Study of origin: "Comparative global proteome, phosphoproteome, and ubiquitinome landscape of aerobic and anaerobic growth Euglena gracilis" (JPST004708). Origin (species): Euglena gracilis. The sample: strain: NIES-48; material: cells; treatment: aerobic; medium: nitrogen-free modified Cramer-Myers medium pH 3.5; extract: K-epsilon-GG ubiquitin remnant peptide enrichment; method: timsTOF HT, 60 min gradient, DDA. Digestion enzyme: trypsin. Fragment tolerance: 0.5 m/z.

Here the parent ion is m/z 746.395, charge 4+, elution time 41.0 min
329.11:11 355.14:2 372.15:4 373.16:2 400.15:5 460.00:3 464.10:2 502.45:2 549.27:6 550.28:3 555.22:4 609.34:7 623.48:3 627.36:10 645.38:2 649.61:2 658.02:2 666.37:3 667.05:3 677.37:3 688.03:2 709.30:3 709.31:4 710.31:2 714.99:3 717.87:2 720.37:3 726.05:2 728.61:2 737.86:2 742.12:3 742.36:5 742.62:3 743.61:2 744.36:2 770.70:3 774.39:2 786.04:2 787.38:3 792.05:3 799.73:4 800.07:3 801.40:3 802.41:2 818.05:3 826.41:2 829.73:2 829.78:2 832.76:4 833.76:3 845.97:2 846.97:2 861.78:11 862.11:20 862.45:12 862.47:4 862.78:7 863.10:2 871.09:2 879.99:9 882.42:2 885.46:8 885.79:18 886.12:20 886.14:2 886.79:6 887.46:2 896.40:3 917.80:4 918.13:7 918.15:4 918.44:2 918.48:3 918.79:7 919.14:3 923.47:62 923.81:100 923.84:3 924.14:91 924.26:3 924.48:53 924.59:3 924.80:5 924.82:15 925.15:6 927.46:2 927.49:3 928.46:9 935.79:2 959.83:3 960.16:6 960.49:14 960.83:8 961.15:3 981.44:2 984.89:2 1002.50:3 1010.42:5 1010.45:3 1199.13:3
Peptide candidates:
  DVNASVATIKTKRTIQFVDWC[Carbamidomethyl]PTGFK 0.99
Modifications: carbamidomethylation on C21; Theoretical neutral mass: 2981.5433 Da; Intensity explained: 24%; Bond coverage: 6 of 25; Measured neutral mass: 2981.551 Da
Fragment ions:
329.11 b3
400.15 b4
549.27 y5
709.31 y6
862.11 y22³⁺
885.79 y23³⁺
923.81 y24³⁺
928.46 b17-H2O²⁺
1010.42 y8